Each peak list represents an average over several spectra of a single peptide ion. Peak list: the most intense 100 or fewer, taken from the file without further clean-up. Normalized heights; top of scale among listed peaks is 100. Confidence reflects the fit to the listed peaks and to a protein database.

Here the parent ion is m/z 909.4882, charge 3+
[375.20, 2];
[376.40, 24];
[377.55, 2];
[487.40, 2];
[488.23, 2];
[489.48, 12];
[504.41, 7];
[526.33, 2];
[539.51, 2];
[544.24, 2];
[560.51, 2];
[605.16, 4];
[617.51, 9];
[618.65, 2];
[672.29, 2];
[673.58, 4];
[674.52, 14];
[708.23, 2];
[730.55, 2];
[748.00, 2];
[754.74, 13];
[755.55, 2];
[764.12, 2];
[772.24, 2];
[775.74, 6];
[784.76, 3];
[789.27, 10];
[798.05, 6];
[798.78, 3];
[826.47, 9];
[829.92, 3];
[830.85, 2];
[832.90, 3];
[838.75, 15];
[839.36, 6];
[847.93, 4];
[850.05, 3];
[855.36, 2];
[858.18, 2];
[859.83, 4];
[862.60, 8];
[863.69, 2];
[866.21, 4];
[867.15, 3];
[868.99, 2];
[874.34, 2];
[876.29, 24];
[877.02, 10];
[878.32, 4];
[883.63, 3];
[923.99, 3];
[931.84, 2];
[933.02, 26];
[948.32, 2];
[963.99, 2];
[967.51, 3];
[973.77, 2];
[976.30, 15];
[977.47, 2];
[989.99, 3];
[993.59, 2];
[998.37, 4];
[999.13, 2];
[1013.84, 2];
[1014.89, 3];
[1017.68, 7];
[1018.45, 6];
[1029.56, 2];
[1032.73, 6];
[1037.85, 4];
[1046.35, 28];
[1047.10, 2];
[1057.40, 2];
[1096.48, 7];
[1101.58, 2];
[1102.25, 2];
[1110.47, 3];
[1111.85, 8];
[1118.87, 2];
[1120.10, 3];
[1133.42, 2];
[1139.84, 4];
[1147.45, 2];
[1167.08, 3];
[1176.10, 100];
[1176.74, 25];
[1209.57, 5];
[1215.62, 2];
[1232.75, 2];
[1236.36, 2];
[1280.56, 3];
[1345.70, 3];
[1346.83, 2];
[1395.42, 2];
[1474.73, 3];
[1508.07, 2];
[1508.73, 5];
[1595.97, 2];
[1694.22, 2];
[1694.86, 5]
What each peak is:
* 1176.10 = b21++
* 933.02 = b16++
* 876.29 = b15++
* 376.40 = y1
* 976.30 = b17++
* 674.52 = y4
* 754.74 = b12++
* 489.48 = y2
* 617.51 = y3
* 862.60 = y6
* 1096.48 = b8
* 1032.73 = y8
* 1508.73 = b12
* 1209.57 = b9
* 1694.86 = b14
* 847.93 = b14++
* 1280.56 = b10
* 618.65 = y3 M+1
* 863.69 = y6 M+1
* 377.55 = y1 M+1
Top candidate: [+229.1629]-SGETEDTFIADLSVGLSTGQIK[+229.1629]
Certainty: 99%
Calculated monoisotopic mass: 2725.4428 Da | Share of listed intensity explained: 48% | Backbone bonds with an ion: 12 of 21 | Source protein: Enolase 1 (ENO1, P26301) | Residues: 384-405 | Taxon: Zea mays | Residues whose order the peaks leave open: S1-F8, D11-L12, S13-V14

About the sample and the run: In terms of species, the sample is from Zea mays. Ions fragmented via CID. Fragment masses are of low resolution, good to about 0.5 m/z.